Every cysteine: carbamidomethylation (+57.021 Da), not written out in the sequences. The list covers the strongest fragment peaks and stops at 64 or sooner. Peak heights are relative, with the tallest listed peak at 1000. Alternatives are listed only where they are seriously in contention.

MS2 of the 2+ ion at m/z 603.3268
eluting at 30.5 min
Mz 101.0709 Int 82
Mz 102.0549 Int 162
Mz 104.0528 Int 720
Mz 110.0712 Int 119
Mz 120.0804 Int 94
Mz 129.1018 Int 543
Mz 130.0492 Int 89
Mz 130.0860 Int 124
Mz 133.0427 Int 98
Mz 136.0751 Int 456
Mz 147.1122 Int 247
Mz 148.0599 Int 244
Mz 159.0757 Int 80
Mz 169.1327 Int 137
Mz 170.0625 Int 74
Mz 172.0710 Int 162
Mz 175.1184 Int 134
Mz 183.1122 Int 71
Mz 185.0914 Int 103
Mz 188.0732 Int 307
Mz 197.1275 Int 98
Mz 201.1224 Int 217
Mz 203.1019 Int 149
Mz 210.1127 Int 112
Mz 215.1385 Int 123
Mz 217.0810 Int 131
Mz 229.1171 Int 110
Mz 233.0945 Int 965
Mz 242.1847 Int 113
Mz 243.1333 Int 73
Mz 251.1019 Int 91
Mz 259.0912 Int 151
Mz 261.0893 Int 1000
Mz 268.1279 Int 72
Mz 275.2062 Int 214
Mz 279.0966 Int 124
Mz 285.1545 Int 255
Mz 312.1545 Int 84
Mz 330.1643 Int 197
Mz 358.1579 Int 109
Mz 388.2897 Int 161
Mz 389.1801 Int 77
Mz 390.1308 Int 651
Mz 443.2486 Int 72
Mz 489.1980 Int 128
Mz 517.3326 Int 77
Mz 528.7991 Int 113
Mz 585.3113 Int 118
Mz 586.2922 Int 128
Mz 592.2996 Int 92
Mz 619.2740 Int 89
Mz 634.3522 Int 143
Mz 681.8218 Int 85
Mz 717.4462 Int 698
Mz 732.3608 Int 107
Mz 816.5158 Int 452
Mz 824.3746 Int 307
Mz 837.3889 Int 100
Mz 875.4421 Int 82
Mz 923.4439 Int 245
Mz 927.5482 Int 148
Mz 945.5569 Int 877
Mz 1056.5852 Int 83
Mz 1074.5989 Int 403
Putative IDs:
1. MEEVLSELKK (confidence 99%)
Modified residues: none | Molecular formula: C52H92N12O18S | Precursor mass error: +1.4 ppm | Explained intensity: 66% | Residues whose order the peaks leave open: L5-S6
Peak labels: 261.0893: b2 | 233.0945: a2 | 945.5569: y8 | 104.0528: imm(M) | 717.4462: y6 | 390.1308: b3 | 129.1018: y1-18 | 816.5158: y7 | 1074.5989: y9 | 147.1122: y1 | 201.1224: internal LS | 275.2062: y2 | 330.1643: internal LSE | 102.0549: imm(E) | 388.2897: y3 | 259.0912: internal EE | 927.5482: y8-18 | 217.0810: internal SE | 489.1980: b4 | 130.0860: y1-17 | 215.1385: internal EL-28 | 242.1847: internal LK | 528.7991: y9-18^2+ | 229.1171: internal EV | 358.1579: internal EEV | 312.1545: internal LSE-18 | 1056.5852: y9-18 | 517.3326: y4 | 243.1333: internal EL | 443.2486: internal LSEL | 183.1122: internal LS-18

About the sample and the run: The sample under study is from Actinia fragacea. Recorded for this sample: extract: SDT buffer protein extract, trypsin digest. Digestion of the proteins employed trypsin. Spectra from Q Exactive HF.